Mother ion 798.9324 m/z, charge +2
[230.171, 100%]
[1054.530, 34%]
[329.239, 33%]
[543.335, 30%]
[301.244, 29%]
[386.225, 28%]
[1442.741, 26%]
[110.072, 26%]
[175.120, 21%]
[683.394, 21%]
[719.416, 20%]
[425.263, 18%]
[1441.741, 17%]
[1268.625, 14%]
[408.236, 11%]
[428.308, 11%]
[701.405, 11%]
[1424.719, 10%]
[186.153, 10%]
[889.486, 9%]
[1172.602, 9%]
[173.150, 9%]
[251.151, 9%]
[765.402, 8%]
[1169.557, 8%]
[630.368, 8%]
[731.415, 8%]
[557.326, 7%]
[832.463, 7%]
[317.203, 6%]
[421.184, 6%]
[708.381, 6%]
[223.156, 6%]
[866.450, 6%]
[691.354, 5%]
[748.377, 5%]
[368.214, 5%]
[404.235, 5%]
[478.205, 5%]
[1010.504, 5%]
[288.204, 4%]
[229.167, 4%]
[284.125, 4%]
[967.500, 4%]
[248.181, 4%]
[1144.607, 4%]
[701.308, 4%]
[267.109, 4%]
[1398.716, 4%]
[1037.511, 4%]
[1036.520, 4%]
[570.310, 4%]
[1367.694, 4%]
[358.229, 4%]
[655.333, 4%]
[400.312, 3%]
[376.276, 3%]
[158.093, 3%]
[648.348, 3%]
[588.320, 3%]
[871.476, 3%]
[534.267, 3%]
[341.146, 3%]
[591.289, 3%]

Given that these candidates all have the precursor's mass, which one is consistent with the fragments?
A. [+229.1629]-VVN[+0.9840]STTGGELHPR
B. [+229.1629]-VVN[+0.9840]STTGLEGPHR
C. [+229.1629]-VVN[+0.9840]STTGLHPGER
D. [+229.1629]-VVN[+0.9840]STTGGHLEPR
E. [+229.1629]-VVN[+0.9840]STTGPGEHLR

Option: E; peptide: [+229.1629]-VVN[+0.9840]STTGPGEHLR.

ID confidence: 99%
Annotation:
110.072  imm H
158.093  y1-NH3
175.120  y1
223.156  internal HL-CO
230.171  cleaved tag
251.151  internal HL
267.109  internal EH
284.125  internal PGE
288.204  y2
301.244  a1
329.239  b1
341.146  internal GPGE
400.312  a2
408.236  y3-NH3
421.184  internal PGEH
425.263  y3
428.308  b2
534.267  internal PGEHL
543.335  b3
630.368  b4
655.333  b11(2+)
691.354  y6-NH3
708.381  y6
731.415  b5
748.377  y7-NH3
765.402  y7
832.463  b6
866.450  y8
871.476  b7-H2O
889.486  b7
967.500  y9
1036.520  y10-H2O
1037.511  y10-NH3
1054.530  y10
1144.607  a10
1169.557  y11
1172.602  b10
1268.625  y12